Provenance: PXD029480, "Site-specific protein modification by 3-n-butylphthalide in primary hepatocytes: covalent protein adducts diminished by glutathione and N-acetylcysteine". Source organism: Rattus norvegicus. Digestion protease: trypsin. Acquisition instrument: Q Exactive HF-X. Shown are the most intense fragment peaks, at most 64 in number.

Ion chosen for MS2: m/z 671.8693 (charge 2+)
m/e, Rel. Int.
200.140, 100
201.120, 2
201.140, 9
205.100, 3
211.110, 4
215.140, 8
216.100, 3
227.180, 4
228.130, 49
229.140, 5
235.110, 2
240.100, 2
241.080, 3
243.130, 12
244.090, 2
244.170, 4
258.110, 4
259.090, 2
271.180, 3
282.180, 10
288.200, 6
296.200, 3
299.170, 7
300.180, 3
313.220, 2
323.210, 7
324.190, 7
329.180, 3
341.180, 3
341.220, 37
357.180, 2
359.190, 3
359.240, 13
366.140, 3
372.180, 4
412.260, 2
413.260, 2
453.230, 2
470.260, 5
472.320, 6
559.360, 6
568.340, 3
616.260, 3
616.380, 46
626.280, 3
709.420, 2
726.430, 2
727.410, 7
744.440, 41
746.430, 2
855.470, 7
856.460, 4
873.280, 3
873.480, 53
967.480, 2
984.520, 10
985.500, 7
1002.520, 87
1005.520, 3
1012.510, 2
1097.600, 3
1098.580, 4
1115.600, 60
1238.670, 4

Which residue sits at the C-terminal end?
That is arginine (R).

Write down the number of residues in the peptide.
12 residues.

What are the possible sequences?
NLLEEQGSIALR
Certainty: 0.99
Alternative assignments: none found

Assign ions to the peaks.
200.140 a2, 211.110 b2-NH3, 228.130 b2, 240.100 int. EQ-H2O, 241.080 int. EE-H2O, 258.110 int. EQ, 259.090 int. EE, 271.180 y2-NH3, 288.200 y2, 300.180 y6-NH3++, 313.220 a3, 323.210 b3-H2O, 324.190 b3-NH3, 329.180 int. GSIA, 341.220 b3, 359.240 y3, 453.230 b4-NH3, 470.260 b4, 472.320 y4, 559.360 y5, 616.380 y6, 726.430 y7-H2O, 727.410 y7-NH3, 744.440 y7, 855.470 y8-H2O, 856.460 y8-NH3, 873.480 y8, 967.480 b9-NH3, 984.520 y9-H2O, 985.500 y9-NH3, 1002.520 y9, 1097.600 y10-H2O, 1098.580 y10-NH3, 1115.600 y10

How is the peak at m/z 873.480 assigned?
The ion y8 accounts for m/z 873.480: the last 8 residues (EQGSIALR), charge 1+.

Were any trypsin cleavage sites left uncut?
No, none.

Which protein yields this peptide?
Spectrin alpha chain, non-erythrocytic 1 (Sptan1, P16086), residues 1034 to 1045; it is shared, with other genes numbering 2.

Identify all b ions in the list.
b2, b3 and b4.